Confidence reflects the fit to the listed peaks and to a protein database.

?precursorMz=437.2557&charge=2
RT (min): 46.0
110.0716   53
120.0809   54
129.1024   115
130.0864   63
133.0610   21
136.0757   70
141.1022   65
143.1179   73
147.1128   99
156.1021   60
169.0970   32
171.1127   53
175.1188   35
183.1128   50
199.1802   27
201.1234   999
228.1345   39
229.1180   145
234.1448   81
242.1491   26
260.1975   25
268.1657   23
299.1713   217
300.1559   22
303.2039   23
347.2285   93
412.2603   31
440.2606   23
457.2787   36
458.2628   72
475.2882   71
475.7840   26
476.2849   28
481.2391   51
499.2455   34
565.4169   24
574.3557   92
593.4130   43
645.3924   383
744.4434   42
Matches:
1. DIAVQLSK: 99%
Molecular formula: C38H68N10O13
Calculated mass: 872.4967 Da
Error: +0.1 ppm
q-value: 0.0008
Taxon: Tenebrio molitor
Order not fixed by the main ion series: D1-I2
Assigned peaks:
mz,ion
147.1128,y1
234.1448,y2
347.2285,y3
475.2882,y4
574.3557,y5
645.3924,y6
229.1180,b2
300.1559,b3
129.1024,y1-18
130.0864,y1-17
457.2787,y4-18
458.2628,y4-17
201.1234,a2
143.1179,internal AV-28
171.1127,internal AV
228.1345,internal VQ
242.1491,internal QL
299.1713,internal AVQ

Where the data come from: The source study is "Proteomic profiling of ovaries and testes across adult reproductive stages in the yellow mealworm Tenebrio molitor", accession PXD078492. Species of origin: Tenebrio molitor. The sample: material: ovary; time: 1 days post-eclosion. Proteins were proteolysed with trypsin. Note that the data were acquired on Q Exactive HF with HCD fragmentation.